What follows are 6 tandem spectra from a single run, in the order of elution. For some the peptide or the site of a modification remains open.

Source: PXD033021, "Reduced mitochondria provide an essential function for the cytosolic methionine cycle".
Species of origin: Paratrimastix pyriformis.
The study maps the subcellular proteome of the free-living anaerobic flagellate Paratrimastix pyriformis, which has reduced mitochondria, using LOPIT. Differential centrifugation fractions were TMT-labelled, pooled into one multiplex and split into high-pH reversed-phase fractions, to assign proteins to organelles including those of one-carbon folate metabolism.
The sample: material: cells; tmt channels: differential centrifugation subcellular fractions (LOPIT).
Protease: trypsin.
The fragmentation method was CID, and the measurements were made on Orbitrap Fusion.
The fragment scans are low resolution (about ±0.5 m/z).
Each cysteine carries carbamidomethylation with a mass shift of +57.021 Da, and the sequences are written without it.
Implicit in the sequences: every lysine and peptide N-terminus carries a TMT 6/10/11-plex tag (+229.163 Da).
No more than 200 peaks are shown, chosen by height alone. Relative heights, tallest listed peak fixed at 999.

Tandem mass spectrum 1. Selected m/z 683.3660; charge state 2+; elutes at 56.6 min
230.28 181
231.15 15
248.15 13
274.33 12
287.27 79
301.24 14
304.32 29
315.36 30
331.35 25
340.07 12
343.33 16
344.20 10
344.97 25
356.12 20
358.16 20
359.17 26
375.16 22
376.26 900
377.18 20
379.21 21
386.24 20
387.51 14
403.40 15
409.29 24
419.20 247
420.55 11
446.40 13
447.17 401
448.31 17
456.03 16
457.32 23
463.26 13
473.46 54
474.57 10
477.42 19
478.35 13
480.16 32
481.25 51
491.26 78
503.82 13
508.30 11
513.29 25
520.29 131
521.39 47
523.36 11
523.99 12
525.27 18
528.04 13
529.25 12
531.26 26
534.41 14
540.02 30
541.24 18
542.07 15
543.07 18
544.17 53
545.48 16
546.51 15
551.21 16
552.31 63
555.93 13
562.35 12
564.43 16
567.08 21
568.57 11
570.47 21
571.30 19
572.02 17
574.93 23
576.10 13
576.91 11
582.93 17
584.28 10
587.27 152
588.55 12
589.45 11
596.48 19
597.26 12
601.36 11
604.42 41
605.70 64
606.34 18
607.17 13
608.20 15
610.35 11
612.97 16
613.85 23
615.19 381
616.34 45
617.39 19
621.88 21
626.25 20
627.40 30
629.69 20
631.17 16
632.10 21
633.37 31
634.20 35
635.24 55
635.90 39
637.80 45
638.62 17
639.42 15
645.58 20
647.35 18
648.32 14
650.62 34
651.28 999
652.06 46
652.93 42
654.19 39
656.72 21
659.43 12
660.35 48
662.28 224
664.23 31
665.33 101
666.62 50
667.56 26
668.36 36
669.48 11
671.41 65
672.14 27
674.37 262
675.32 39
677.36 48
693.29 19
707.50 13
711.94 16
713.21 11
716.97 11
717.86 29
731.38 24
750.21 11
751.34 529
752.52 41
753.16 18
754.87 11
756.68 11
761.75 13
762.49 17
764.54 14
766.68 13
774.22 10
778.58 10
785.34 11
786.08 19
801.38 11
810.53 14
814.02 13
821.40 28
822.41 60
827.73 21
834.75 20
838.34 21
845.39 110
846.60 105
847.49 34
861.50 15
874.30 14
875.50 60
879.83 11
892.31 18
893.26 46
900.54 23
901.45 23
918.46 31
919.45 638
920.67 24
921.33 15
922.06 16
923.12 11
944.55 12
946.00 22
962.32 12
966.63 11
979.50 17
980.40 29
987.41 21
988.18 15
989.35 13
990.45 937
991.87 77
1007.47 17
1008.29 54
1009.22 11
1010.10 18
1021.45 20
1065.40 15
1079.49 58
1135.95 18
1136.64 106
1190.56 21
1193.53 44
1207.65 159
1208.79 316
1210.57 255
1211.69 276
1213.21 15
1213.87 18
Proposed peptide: GCPAPYDK
Reliability: very strong
Close rivals: none found
Measured neutral mass: 1364.717 Da
Termini: one end was not made by the enzyme
Explained peaks:
  990.45 b7
  376.26 y1
  919.45 y6
  751.34 y4
  447.17 b2
  615.19 b4
  674.37 precursor-H2O^2+
  419.20 a2
  587.27 a4
  287.27 b1
  491.26 y2
  822.41 y5
  875.50 b6
  1079.49 y7
  544.17 b3
  616.34 b4 13C
  752.52 y4 13C
  359.17 y1-NH3
  377.18 y1 13C
  448.31 b2 13C

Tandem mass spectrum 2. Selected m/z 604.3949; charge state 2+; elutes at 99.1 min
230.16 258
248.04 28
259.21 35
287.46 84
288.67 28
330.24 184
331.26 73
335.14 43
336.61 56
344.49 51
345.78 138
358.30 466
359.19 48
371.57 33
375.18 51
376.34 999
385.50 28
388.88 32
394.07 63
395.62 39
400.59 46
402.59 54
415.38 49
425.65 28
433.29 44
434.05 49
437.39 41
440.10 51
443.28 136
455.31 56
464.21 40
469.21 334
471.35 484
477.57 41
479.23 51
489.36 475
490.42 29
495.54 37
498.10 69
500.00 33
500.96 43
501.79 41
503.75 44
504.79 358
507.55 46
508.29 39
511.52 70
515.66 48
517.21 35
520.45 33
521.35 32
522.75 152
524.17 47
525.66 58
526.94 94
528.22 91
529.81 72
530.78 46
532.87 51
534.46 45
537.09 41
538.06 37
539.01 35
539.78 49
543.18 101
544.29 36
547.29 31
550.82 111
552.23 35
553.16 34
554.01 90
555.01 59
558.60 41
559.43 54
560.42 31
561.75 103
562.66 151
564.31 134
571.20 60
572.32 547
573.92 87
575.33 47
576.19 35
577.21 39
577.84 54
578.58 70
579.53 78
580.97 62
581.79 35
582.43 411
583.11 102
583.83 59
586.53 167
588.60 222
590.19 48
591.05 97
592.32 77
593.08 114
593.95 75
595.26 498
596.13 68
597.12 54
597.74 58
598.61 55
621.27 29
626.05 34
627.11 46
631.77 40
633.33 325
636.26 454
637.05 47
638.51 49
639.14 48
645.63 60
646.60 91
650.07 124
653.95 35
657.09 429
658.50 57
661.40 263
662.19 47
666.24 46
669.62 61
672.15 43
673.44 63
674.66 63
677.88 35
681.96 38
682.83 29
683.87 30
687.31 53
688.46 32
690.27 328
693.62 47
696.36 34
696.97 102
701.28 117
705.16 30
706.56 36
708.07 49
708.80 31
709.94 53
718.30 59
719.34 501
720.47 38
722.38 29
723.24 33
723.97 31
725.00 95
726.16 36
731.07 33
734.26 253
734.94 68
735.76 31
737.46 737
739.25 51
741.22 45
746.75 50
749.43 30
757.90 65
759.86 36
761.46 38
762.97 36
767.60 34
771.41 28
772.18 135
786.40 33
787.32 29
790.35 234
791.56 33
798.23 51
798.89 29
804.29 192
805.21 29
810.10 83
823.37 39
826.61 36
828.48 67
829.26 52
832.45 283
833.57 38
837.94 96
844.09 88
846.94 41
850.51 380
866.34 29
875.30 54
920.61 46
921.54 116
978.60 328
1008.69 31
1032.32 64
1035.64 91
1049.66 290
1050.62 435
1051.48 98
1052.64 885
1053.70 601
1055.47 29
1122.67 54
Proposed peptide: GALTFIK
Reliability: very strong
Close rivals: none found
Measured neutral mass: 1206.775 Da
Termini: one end was not made by the enzyme
Explained peaks:
  376.34 y1
  737.46 y4
  572.32 b4
  719.34 b5
  595.26 precursor-H2O^2+
  471.35 b3
  489.36 y2
  358.30 b2
  636.26 y3
  850.51 y5
  832.45 b6
  330.24 a2
  443.28 a3
  701.28 b5-H2O
  921.54 y6
  259.21 a1
  490.42 y2 13C

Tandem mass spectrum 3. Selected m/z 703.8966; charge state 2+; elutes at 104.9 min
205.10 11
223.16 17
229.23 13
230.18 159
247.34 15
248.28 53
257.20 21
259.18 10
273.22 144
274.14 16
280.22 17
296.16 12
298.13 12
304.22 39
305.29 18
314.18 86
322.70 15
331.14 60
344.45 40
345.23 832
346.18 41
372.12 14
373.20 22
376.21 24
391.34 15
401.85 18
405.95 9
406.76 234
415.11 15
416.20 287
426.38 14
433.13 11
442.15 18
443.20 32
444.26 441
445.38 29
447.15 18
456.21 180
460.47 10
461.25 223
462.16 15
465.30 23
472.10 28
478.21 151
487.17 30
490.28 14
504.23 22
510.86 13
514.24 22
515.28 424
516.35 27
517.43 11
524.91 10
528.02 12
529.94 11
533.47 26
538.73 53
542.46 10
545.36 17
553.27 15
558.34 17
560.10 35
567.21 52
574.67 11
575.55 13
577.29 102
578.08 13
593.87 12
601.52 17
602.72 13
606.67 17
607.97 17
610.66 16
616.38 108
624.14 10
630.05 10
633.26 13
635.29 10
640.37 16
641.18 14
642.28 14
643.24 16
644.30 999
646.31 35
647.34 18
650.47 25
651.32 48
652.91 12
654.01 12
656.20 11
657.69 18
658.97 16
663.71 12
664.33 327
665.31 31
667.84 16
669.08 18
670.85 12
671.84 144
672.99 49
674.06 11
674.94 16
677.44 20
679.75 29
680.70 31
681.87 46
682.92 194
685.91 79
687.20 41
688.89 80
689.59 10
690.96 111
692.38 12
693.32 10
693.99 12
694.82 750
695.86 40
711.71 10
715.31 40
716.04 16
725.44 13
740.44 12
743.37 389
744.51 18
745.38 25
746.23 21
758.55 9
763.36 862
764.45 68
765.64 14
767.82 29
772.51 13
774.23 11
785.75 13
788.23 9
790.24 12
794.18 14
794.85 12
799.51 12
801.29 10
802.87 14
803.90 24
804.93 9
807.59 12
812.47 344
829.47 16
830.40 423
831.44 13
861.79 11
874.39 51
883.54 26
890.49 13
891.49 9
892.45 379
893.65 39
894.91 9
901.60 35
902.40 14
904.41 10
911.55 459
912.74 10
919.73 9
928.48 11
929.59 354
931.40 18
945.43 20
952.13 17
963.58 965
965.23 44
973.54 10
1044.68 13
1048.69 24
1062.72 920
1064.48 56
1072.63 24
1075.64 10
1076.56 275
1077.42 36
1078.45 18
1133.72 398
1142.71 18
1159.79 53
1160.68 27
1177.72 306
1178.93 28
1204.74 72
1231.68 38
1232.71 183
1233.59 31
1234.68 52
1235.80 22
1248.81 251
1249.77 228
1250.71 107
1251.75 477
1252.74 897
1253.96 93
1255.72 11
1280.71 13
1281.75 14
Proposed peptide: DVAQ(deam)VSVFGVR
Reliability: very strong
Close rivals: none found
Measured neutral mass: 1405.779 Da
Explained peaks:
  644.30 b4
  963.58 y9
  1062.72 y10
  763.36 y7
  345.23 b1
  694.82 precursor-H2O^2+
  444.26 b2
  515.28 b3
  830.40 b6
  1133.72 b9
  743.37 b5
  892.45 y8
  929.59 b7
  664.33 y6
  416.20 a2
  1076.56 b8
  461.25 y4-NH3
  1232.71 b10
  478.21 y4
  616.38 a4
  577.29 y5
  314.18 y3-NH3
  764.45 y7 13C
  331.14 y3
  874.39 y8-H2O
  893.65 y8 13C
  1077.42 b8 13C
  646.31 y6-H2O
  665.31 y6 13C
  1233.59 b10 13C
  445.38 b2 13C
  516.35 b3 13C
  745.38 y7-H2O
  257.20 y2-NH3
  744.51 b5 13C
  462.16 y4-NH3 13C
  831.44 b6 13C

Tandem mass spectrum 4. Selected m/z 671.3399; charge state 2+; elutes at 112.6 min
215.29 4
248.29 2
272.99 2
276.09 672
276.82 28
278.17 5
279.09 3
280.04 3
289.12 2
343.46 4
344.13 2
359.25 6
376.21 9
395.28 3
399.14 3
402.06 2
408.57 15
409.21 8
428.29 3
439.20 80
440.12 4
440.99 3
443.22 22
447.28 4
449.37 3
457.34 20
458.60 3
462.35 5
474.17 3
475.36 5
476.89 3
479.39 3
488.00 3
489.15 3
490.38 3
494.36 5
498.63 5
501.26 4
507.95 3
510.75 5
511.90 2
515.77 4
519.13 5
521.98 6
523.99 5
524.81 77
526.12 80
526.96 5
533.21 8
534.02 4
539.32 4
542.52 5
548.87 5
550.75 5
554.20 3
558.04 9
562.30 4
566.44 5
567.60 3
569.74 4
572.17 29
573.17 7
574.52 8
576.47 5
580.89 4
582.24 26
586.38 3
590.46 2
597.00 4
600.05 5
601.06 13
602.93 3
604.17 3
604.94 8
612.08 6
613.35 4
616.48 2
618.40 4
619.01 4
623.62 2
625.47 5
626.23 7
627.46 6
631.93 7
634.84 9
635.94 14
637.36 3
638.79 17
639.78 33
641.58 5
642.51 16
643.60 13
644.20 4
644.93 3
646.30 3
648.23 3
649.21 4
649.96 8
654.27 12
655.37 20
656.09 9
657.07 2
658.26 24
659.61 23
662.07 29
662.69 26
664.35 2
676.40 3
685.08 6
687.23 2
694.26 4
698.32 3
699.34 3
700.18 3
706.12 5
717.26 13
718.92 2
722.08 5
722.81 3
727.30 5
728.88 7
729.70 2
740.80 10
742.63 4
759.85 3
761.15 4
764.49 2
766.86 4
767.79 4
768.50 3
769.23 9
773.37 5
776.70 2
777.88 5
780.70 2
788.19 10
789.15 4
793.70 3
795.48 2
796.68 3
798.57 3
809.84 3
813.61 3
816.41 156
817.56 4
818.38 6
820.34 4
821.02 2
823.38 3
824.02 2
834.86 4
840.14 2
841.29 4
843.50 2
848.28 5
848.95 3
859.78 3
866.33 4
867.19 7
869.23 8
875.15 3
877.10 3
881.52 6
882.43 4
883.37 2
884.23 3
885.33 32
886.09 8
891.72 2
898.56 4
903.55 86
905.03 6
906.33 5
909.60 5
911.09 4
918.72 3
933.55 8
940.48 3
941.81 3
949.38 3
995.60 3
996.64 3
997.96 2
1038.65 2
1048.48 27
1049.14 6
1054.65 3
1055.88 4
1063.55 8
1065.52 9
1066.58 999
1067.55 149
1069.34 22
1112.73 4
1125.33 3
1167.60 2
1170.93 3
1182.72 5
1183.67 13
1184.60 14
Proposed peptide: INPYVSYPC
Reliability: very strong
Close rivals: none found
Measured neutral mass: 1340.665 Da
Termini: one end was not made by the enzyme
Explained peaks:
  1066.58 b7
  276.09 y2
  816.41 b5
  1067.55 b7 13C
  903.55 b6
  439.20 y3
  526.12 y4
  885.33 y7
  1048.48 b7-H2O
  457.34 b2
  526.96 y4 13C
  817.56 b5 13C
  440.12 y3 13C

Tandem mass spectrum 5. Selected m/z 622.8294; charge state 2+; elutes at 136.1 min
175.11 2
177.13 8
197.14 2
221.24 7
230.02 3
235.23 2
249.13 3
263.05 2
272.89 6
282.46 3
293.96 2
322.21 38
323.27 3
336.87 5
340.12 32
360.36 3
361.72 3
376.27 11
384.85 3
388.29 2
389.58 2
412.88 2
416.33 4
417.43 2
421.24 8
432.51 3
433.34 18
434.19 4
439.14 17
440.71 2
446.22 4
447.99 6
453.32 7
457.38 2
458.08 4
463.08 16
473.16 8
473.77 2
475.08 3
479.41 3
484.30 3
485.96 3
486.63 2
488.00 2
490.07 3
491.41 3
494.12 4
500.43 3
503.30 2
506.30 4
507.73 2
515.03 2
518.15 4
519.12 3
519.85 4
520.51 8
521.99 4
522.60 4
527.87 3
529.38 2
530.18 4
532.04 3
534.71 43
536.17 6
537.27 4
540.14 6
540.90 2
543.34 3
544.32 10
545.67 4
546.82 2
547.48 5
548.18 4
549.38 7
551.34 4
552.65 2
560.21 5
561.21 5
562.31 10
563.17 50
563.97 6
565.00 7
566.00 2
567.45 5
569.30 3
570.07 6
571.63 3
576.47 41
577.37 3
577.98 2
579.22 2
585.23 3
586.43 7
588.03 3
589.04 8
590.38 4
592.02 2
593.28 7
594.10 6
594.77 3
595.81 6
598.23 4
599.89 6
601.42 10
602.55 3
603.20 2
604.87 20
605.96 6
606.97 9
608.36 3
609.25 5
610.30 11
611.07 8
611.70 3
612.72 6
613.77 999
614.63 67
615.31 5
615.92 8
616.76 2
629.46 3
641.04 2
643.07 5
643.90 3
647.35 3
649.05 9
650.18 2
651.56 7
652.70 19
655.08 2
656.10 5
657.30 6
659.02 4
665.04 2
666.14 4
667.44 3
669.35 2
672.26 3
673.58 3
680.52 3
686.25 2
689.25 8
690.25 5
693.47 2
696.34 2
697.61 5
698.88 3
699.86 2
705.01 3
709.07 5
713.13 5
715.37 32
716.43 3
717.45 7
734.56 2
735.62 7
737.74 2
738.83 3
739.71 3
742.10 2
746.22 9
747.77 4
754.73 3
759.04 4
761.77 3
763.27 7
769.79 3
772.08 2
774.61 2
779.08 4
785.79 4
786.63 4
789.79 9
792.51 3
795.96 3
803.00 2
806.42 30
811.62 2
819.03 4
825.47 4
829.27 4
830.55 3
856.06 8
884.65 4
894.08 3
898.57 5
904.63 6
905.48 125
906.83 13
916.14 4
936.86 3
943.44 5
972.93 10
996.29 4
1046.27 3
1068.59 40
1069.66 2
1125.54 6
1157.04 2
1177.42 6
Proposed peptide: WGIGYVYGT
Reliability: moderate
Close rivals: none found
Measured neutral mass: 1243.644 Da
Explained peaks:
  613.77 precursor-H2O^2+
  905.48 b6
  1068.59 b7
  322.21 y3-H2O
  340.12 y3
  806.42 b5
  1069.66 b7 13C

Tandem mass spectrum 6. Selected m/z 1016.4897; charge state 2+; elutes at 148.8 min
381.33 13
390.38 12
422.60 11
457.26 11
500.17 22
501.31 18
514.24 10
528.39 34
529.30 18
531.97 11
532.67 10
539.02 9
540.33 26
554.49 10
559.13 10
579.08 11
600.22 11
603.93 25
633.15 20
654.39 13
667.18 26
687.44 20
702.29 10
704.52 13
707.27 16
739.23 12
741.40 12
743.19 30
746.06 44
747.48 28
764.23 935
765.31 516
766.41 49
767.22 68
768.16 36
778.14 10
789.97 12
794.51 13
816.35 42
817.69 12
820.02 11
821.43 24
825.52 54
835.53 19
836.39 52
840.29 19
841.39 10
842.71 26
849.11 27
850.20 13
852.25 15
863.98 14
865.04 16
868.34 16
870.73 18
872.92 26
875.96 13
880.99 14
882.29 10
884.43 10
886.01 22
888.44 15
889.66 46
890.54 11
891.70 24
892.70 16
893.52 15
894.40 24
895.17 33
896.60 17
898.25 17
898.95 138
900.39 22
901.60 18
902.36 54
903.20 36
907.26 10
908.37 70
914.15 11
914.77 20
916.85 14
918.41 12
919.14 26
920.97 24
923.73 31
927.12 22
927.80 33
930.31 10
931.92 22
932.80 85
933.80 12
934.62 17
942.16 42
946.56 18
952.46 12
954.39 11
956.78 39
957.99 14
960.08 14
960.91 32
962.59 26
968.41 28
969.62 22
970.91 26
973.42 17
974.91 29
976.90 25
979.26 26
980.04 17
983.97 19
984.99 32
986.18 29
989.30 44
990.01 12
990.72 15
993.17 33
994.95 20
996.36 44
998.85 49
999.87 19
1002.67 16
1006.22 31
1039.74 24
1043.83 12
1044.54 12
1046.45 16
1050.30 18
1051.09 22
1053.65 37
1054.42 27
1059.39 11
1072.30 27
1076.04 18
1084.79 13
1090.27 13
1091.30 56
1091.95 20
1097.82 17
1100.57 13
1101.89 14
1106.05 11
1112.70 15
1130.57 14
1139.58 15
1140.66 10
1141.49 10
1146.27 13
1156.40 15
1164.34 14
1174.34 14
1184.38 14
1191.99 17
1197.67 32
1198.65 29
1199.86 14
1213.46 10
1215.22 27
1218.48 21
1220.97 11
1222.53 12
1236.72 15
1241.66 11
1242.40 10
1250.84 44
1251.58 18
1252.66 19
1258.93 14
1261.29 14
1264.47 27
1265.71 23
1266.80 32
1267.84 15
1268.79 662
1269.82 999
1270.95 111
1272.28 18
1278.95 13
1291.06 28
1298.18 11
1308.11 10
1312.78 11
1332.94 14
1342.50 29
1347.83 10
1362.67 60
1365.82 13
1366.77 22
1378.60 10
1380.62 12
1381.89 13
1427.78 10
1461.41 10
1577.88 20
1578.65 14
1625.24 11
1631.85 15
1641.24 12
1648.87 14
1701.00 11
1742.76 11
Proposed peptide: YFNIGTQSGAPPDAFSM
Reliability: weak
Close rivals: none found
Measured neutral mass: 2030.965 Da
Explained peaks:
  764.23 y7
  1268.79 b10
  765.31 y7 13C
  908.37 b6-NH3
  1053.65 b7
  1197.67 b9
  1198.65 b9 13C
  540.33 b2
  667.18 y6
  1577.88 b13